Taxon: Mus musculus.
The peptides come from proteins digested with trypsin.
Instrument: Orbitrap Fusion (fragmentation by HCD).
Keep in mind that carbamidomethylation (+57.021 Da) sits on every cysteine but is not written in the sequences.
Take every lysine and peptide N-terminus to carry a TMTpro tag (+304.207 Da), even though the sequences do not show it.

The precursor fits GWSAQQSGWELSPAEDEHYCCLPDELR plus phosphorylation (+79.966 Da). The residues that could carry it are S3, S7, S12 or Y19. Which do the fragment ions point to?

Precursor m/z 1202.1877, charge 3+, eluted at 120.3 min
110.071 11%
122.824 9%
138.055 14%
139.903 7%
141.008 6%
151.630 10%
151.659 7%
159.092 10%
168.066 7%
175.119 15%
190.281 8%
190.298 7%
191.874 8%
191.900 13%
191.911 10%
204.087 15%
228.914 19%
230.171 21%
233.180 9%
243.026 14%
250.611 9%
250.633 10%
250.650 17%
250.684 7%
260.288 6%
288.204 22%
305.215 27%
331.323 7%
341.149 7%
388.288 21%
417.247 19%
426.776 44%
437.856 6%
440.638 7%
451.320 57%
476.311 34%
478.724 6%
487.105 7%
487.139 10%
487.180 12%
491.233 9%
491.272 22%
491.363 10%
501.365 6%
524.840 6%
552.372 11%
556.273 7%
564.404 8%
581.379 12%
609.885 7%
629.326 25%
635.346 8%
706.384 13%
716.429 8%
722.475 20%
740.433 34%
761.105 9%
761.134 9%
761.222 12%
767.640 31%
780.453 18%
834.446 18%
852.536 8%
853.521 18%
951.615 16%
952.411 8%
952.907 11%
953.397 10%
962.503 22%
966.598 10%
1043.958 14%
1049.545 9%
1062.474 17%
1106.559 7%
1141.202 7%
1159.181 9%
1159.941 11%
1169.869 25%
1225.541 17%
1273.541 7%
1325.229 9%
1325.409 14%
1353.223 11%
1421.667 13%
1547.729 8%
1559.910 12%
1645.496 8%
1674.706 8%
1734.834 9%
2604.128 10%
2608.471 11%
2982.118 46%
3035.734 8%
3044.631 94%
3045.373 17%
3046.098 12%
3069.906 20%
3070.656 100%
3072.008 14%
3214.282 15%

Ion(s) b7+ at 1049.545, b8+ at 1106.559 and b10+ at 1421.667: match for S12, no match for S7. y15++ at 952.411 and y9+ at 1225.541: consistent with S12, not with Y19. The ions b4+ at 706.384, b5+ at 834.446 and b6+ at 962.503 fit S12 and not S3. GWSAQQSGWELS(ph)PAEDEHYCCLPDELR, with S12 as the site.

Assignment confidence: 0.98
Assignments: 175.12 (y1+), 288.20 (y2+), 417.25 (y3+), 629.33 (y5+), 1062.47 (y8+), 1225.54 (y9+), 952.41 (y15++), 635.35 (b3+), 706.38 (b4+), 834.45 (b5+), 962.50 (b6+), 1049.55 (b7+), 1106.56 (b8+), 1421.67 (b10+), 110.07 (Imm-H), 159.09 (Imm-W), 305.22 (intact tag), 952.91 (y15++ isotope)